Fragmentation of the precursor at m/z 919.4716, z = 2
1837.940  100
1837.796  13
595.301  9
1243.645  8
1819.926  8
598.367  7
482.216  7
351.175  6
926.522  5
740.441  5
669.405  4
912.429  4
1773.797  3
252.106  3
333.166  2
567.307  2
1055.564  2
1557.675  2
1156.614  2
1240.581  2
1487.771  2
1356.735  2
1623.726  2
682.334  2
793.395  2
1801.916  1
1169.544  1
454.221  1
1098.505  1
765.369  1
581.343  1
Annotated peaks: 598.367 (y5), 669.405 (y6 +A), 740.441 (y7 +A), 926.522 (y8 +W), 1055.564 (y9 +E), 1156.614 (y10 +T), 1243.645 (y11 +S), 1356.735 (y12 +I), 1487.771 (y13 +M), 252.106 (b2 +HN), 351.175 (b3 +V), 482.216 (b4 +M), 595.301 (b5 +I), 682.334 (b6 +S), 912.429 (b8 +TE), 1098.505 (b9 +W), 1169.544 (b10 +A), 1240.581 (b11 +A), 581.343 (y5-NH3), 333.166 (b3-H2O), 765.369 (b7-H2O), 454.221 (a4), 567.307 (a5), 1837.940 (precursor)
Putative peptide: HNVMISTEWAAPNVLR
Certainty: high
Mods: none
Molecular formula: C81H128N24O23S
Calculated mass: 1836.9305 Da
Bond coverage: 10 of 15
Source protein: Methanethiol oxidase (SELENBP1, Q13228)
Species: Homo sapiens
Order taken from the database: H1-N2, P12-R16

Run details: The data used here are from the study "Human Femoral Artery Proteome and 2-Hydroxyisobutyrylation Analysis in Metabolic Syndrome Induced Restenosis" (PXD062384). The sample comes from Homo sapiens. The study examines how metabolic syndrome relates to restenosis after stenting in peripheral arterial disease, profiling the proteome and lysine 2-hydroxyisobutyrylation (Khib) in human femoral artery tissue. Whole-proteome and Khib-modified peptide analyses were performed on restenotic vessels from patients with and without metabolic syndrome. Cleavage enzyme: trypsin. Mass spectrometer used: timsTOF Pro. Fragment peaks have been charge-reduced to 1+ wherever their charge could be determined.